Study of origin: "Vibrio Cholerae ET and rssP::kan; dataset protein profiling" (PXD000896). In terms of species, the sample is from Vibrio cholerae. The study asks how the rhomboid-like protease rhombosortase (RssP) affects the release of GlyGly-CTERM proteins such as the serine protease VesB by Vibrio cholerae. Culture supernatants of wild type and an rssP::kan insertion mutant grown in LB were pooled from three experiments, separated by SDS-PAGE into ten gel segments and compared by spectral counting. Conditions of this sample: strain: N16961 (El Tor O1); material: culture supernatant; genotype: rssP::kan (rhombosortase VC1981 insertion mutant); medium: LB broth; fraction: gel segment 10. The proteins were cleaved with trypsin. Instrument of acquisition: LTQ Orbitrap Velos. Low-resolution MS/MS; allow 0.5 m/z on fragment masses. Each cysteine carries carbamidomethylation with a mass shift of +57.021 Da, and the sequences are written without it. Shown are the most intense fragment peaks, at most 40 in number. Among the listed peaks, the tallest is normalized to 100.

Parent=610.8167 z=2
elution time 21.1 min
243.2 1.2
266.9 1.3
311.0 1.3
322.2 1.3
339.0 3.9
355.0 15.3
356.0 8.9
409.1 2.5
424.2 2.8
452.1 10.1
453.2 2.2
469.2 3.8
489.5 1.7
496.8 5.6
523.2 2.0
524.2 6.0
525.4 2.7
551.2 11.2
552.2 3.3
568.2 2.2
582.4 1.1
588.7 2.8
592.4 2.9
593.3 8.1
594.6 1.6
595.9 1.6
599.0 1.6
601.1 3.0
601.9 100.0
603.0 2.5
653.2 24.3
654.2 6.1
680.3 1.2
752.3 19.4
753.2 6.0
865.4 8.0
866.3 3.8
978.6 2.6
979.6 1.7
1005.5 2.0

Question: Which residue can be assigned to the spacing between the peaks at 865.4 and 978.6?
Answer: A residue mass of 113.1, that of leucine or isoleucine (L/I), matches the observed gap of 113.2.

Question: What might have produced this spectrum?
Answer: QNLLVEDSFR
Confidence in the match: 0.99

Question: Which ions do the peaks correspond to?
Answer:
409.1	y3
524.2	y4
653.2	y5
752.3	y6
865.4	y7
978.6	y8
469.2	b4
568.2	b5
424.2	y7-18^2
339.0	b3-17
452.1	b4-17
551.2	b5-17
680.3	b6-17
601.9	parent-18^2
453.2	b4-17 13C
552.2	b5-17 13C
654.2	y5 13C
753.2	y6 13C
866.3	y7 13C
979.6	y8 13C

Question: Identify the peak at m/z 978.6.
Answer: The ion y8 gives the peak at m/z 978.6; it corresponds to the last 8 residues (LLVEDSFR), charge 1+.

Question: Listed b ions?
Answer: b4 and b5.

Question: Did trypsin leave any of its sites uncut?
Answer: Missed cleavages: none.